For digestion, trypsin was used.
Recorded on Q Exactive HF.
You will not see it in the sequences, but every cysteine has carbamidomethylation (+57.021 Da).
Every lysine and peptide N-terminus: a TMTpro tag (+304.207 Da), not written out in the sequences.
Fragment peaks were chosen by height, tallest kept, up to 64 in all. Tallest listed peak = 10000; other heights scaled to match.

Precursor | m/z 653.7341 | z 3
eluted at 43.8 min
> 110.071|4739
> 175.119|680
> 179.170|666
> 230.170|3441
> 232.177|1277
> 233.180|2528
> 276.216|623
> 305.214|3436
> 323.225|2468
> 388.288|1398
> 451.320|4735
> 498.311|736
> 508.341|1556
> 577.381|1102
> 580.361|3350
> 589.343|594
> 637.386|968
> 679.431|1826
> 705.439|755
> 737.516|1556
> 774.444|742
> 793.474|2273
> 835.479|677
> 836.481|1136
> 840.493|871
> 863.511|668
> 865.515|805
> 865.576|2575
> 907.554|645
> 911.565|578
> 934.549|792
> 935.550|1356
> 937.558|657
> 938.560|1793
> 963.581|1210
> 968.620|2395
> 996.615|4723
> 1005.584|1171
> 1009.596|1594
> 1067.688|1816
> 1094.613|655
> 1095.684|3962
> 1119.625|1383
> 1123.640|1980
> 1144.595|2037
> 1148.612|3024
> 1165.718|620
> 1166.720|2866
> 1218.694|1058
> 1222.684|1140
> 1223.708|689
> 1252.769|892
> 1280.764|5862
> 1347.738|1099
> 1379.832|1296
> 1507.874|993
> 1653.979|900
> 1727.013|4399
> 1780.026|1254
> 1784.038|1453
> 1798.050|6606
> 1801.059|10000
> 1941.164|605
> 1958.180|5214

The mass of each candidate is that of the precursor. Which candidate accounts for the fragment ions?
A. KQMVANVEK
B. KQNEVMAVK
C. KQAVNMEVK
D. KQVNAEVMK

Candidate A: KQMVANVEK. A count of matched b and y ions gives 14 for A, 5 for B, 7 for C and 5 for D.

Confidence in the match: 99%
Peak assignments: 305.214 -> cleaved tag, 451.320 -> y1, 580.361 -> y2, 679.431 -> y3, 737.516 -> b1, 793.474 -> y4, 865.576 -> b2, 963.581 -> y6, 968.620 -> a3, 996.615 -> b3, 1067.688 -> a4, 1094.613 -> y7, 1095.684 -> b4, 1166.720 -> b5, 1222.684 -> y8, 1252.769 -> a6, 1280.764 -> b6, 1379.832 -> b7